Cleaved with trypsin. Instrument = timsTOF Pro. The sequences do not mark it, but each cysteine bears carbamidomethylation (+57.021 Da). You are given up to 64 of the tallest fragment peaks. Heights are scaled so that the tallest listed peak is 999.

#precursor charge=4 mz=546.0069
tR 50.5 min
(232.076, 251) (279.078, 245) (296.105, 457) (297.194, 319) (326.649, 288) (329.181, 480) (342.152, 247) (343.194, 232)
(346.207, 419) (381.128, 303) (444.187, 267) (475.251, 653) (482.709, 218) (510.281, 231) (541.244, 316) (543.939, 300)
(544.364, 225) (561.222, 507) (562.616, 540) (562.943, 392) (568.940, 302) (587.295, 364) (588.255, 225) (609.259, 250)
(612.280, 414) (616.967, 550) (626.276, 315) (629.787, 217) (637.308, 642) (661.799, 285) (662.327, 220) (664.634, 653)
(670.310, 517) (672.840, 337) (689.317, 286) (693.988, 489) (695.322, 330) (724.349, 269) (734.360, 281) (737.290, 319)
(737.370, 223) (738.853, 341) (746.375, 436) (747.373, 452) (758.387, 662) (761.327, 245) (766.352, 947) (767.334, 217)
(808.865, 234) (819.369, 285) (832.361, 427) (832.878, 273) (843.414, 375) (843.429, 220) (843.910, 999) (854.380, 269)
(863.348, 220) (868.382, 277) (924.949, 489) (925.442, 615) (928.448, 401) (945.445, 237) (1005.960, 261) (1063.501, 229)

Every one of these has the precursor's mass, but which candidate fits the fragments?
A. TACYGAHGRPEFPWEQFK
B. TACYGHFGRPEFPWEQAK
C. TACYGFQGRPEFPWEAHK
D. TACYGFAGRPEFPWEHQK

B, peptide TACYGHFGRPEFPWEQAK. Ion types: b and y; matched: 7 for A, 11 for B, 6 for C and 7 for D.

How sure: 99%
Peak labels: 758.387 y6, 475.251 y4, 616.967 y15^3, 562.616 y14^3, 670.310 y16^3, 693.988 y17^3, 924.949 y15^2, 329.181 y3-17, 746.375 y12^2, 346.207 y3, 612.280 internal PWEQA, 843.414 y14^2, 672.840 y11^2, 541.244 internal PWEQ, 444.187 internal WEQ, 737.370 y12-18^2